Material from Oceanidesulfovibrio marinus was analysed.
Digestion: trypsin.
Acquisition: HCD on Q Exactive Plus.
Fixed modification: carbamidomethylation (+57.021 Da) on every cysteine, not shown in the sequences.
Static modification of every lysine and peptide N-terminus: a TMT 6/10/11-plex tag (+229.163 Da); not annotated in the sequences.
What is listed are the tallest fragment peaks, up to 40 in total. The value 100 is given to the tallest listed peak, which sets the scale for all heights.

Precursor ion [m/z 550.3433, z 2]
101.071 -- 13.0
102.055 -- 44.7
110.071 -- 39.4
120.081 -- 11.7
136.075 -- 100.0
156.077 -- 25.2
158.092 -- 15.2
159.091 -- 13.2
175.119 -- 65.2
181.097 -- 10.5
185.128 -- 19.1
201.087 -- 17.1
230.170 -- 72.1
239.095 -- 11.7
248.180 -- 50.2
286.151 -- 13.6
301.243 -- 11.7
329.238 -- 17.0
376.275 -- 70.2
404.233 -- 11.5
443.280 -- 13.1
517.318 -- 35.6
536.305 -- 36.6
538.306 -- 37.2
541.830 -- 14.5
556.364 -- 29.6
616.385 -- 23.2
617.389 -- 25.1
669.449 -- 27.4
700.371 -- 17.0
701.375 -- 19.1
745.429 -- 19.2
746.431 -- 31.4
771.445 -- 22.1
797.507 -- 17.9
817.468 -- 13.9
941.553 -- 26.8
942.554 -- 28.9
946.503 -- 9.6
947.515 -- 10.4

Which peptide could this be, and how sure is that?
VNLLQQR, probability 99%

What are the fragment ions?
175.12 [y1], 771.45 [y6], 329.24 [b1], 443.28 [b2], 556.36 [b3], 669.45 [b4], 797.51 [b5], 158.09 [y1-NH3], 286.15 [y2-NH3], 301.24 [a1], 541.83 [p-NH3^2], 101.07 [Imm-Q], 230.17 [whole tag]

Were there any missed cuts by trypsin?
Count: 0.

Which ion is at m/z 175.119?
The ion y1 gives the peak at m/z 175.119; it corresponds to the last residue (R), charge 1+.

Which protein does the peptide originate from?
Uncharacterized protein (E8L03_02615, A0ABX6NE63), residues 164 to 170 (shared; other genes: 1).

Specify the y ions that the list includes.
y1 and y6.